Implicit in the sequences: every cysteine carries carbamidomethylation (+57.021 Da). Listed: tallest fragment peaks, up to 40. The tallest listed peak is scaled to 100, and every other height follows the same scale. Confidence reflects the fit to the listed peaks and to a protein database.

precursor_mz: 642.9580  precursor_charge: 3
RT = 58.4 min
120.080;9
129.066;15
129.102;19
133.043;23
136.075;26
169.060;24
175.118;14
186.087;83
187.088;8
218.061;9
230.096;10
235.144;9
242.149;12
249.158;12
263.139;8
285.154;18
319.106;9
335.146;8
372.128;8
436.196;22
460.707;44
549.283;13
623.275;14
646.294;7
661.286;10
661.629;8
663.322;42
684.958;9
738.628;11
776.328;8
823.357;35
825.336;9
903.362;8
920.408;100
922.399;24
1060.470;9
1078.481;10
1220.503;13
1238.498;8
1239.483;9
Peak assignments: 133.043: imm C(cam) | 136.075: imm Y | 169.060: b2-NH3 | 175.118: y1 | 186.087: b2 | 218.061: internal CG | 235.144: internal VY-CO | 242.149: internal LQ | 263.139: internal VY | 285.154: b3 | 319.106: internal CGT | 335.146: y2 | 436.196: y3 | 460.707: y7 2+ | 549.283: y4 | 646.294: y5-NH3 | 663.322: y5 | 823.357: y6 | 920.408: y7 | 1060.470: y9-H2O | 1078.481: y9 | 1220.503: y10-H2O | 1238.498: y10
Sequences that fit:
1. GQVYLQCGTPCNLTCR 0.99
Molecular formula: C78H127N25O26S3 | Backbone bonds with an ion: 11 of 15 | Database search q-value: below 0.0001 | Source protein: von Willebrand factor (VWF, P04275) | Location: 655-670 | Order not shown by the fragments: G1-Q2, Y4-Q6, G8-T9

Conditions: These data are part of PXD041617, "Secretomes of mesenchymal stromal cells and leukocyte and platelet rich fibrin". The sample was obtained from Homo sapiens. Recorded for this sample: material: L-PRF conditioned medium; extract: conditioned medium, 3 kDa ultrafiltration. Digested with trypsin. Data were collected with HCD fragmentation on LTQ Orbitrap Elite.